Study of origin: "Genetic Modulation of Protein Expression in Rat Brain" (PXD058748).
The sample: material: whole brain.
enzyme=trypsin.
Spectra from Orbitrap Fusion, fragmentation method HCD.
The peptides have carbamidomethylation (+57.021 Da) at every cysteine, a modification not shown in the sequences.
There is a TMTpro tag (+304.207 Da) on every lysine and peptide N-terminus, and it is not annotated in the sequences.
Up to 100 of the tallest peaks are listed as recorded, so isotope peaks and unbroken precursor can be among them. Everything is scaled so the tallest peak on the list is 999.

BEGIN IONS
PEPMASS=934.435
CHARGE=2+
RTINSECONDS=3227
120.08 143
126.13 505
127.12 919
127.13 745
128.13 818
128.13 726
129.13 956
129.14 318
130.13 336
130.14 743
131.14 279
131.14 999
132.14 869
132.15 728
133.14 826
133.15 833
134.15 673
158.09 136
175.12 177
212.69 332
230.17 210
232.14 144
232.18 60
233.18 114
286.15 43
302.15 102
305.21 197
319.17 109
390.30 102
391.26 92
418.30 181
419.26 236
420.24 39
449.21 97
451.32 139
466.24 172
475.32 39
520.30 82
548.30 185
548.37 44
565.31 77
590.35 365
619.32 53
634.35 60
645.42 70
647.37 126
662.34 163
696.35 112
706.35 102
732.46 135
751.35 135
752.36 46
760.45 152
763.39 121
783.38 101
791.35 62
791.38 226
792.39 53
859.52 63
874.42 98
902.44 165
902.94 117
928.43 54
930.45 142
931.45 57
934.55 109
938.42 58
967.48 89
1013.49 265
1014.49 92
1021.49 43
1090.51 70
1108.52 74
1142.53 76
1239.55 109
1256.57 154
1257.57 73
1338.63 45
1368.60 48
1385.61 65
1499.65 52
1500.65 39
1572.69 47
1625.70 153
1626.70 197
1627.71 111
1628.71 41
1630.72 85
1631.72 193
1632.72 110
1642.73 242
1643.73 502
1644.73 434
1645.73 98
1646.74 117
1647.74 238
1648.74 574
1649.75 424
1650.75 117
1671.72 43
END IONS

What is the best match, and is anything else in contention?
1) NENEM[Oxidation]FSMVFSGR	confident

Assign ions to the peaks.
120.08 (F immonium) | 126.13 (reporter) | 127.12 (reporter) | 127.13 (reporter) | 128.13 (reporter) | 128.13 (reporter) | 129.13 (reporter) | 129.14 (reporter) | 130.13 (reporter) | 130.14 (reporter) | 131.14 (reporter) | 131.14 (reporter) | 132.14 (reporter) | 132.15 (reporter) | 133.14 (reporter) | 133.15 (reporter) | 134.15 (reporter) | 158.09 (y1-NH3) | 175.12 (y1) | 232.14 (y2) | 302.15 (y3-NH3) | 305.21 (tag ion) | 319.17 (y3) | 391.26 (a1) | 419.26 (b1) | 449.21 (y4-NH3) | 466.24 (y4) | 520.30 (a2) | 548.30 (b2) | 565.31 (y5) | 634.35 (a3) | 662.34 (b3) | 696.35 (y6) | 763.39 (a4) | 783.38 (y7) | 791.38 (b4) | 792.39 (b4 iso1) | 874.42 (b5-CH4SO) | 902.44 (precursor-CH4SO^2) | 902.94 (precursor-CH4SO^2 iso1) | 930.45 (y8) | 931.45 (y8 iso1) | 938.42 (b5) | 1013.49 (y9-CH4SO) | 1014.49 (y9-CH4SO iso1) | 1021.49 (b6-CH4SO) | 1108.52 (b7-CH4SO) | 1142.53 (y10-CH4SO) | 1256.57 (y11-CH4SO) | 1257.57 (y11-CH4SO iso1) | 1338.63 (b9-CH4SO) | 1385.61 (b9-NH3)

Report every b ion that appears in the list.
b1, b2, b3, b4 and b5.

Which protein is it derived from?
V-type proton ATPase 116 kDa subunit a 1 (Atp6v0a1, P25286), residues 435 to 447.

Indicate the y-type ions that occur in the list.
y1, y2, y3, y4, y5, y6, y7 and y8.